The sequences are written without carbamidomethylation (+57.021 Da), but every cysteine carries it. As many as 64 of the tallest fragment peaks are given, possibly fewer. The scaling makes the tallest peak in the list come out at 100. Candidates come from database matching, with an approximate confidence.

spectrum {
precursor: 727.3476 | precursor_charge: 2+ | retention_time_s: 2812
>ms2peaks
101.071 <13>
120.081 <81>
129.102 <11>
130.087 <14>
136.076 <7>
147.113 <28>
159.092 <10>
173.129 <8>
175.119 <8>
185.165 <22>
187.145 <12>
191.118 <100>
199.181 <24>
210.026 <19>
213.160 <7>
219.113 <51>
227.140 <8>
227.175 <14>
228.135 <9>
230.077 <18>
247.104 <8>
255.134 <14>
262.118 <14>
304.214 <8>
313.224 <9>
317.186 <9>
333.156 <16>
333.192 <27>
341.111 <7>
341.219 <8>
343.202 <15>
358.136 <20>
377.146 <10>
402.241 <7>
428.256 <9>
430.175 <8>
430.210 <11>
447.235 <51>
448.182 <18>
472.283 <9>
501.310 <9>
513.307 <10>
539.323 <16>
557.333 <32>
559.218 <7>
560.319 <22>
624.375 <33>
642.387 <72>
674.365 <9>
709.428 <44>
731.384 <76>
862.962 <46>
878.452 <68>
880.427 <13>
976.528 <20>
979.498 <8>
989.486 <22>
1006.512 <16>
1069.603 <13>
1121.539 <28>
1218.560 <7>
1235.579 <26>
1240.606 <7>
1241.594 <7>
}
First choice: AFNDQFGNINWK - 0.99
Elemental formula: C67H92N18O19 | Matched intensity: 58% | Protein match: Type I site-specific deoxyribonuclease chain R (sll8049, Q6ZE43) | Position in protein: 891-902 | Observed mass: 1452.681 Da | Stretches of unproven order: A1-F2
Peak identities: 101.071 [imm. Q] | 120.081 [imm. F] | 129.102 [y1-H2O] | 130.087 [y1-NH3] | 147.113 [y1] | 159.092 [imm. W] | 191.118 [a2] | 219.113 [b2] | 228.135 [NI internal] | 230.077 [ND internal] | 262.118 [FN internal] | 333.156 [b3] | 333.192 [y2] | 358.136 [NDQ internal] | 377.146 [FND internal] | 430.175 [b4-H2O] | 430.210 [y3-NH3] | 447.235 [y3] | 448.182 [b4] | 559.218 [b5-NH3] | 560.319 [y4] | 674.365 [y5] | 731.384 [y6] | 878.452 [y7] | 989.486 [y8-NH3] | 1006.512 [y8] | 1121.539 [y9] | 1218.560 [y10-NH3] | 1235.579 [y10]

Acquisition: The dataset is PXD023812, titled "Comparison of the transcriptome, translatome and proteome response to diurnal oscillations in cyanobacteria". The sample material stems from Synechocystis sp. PCC 6803 substr. GT-I. Recorded for this sample: strain: PCC 6803 substrain GT-I; material: cells; medium: BG-11; setting: turbidostat photobioreactor, artificial day-night light regime, 7% CO2. Protease used: trypsin. Spectra from Q Exactive HF, fragmentation method HCD.